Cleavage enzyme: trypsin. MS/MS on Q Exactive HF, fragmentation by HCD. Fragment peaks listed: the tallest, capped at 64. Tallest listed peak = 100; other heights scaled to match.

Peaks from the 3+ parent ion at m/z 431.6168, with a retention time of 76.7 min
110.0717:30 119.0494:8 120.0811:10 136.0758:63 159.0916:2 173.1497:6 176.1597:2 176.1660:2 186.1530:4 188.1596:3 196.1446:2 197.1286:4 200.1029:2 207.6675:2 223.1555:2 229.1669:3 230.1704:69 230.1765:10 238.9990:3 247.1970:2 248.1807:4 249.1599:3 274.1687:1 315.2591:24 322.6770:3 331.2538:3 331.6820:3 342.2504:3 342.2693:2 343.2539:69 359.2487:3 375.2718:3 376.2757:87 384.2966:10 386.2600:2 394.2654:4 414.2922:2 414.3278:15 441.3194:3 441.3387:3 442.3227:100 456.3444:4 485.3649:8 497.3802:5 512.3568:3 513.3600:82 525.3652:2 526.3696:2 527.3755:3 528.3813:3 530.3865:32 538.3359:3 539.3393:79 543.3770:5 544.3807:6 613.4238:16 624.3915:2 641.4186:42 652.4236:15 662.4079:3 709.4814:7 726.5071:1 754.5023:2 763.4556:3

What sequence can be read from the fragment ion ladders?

A precursor at m/z 431.6168 with charge 3+ means a neutral mass of 1291.829 Da.

Reading the y ions from the C-terminus, with water plus a proton (19.018) as the start:
y1 376.2757: +357.2579 = K(+229.16)
y2 539.3393: +163.0636 = Y
y3 652.4236: +113.0843 = L/I
The last y ion falls 640.41 short of MH+, which corresponds to a gap that this step does not resolve

b ladder from the N-terminus, baseline proton = 1.007:
b1 343.2539: +342.2466 = L/I with the terminal +229.16
b2 442.3227: +99.0688 = V
b3 513.3600: +71.0373 = A
b4 641.4186: +128.0586 = Q
b5 754.5023: +113.0837 = L/I
Remainder from the last b ion to MH+ minus water: 520.32 = a gap that could be K(+229.16) + Y

So the match is [+229.1629]-LVAQLYK[+229.1629], and its mass works out to 1291.827 Da. The ladders do not distinguish L from I.

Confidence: 0.99
Peak labels:
136.0758,Y immonium
200.1029,internal-AQ
230.1704,whole tag
315.2591,a1
343.2539,b1
359.2487,y1-17
376.2757,y1
414.3278,a2
442.3227,b2
485.3649,a3
513.3600,b3
539.3393,y2
613.4238,a4
624.3915,b4-17
641.4186,b4
652.4236,y3
726.5071,a5
754.5023,b5
763.4556,y4-17